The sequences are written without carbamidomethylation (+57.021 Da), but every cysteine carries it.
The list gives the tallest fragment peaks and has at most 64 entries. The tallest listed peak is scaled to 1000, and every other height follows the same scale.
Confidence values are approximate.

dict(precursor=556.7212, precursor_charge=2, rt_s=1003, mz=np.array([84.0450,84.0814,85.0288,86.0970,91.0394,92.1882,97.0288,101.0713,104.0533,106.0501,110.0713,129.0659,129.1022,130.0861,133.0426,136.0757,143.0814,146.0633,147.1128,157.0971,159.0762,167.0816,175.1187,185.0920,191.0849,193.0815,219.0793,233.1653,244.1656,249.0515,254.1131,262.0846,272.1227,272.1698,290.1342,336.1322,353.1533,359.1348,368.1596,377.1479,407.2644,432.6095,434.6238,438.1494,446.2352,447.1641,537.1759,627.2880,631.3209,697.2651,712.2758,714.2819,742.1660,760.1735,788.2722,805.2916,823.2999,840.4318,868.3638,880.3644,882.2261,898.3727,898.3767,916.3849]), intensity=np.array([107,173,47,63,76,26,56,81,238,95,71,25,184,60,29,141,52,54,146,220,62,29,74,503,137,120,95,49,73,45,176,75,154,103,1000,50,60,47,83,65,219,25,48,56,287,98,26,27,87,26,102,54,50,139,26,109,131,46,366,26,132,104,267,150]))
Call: MSGTCTGQPSS
Certainty: confident
Mods: only the fixed ones; Precursor error: +0.4 ppm; Intensity explained: 34%; Cleavages seen: 6 of 10; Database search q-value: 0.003; Protein's organism: Homo sapiens; Termini: one end was not made by the enzyme
Labelled peaks: {"106.0501": "y1", "193.0815": "y2", "290.1342": "y3", "219.0793": "b2", "377.1479": "b4", "537.1759": "b5", "823.2999": "b8", "272.1227": "y3-H2O", "359.1348": "b4-H2O", "805.2916": "b8-H2O", "191.0849": "a2", "447.1641": "internal CTGQ", "84.0450": "imm(Q-NH3)", "101.0713": "imm(Q)", "104.0533": "imm(M)", "133.0426": "imm(C(cam))"}

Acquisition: The sample is from Homo sapiens. Proteolysis was carried out with trypsin. Spectra were recorded on Q Exactive using HCD fragmentation.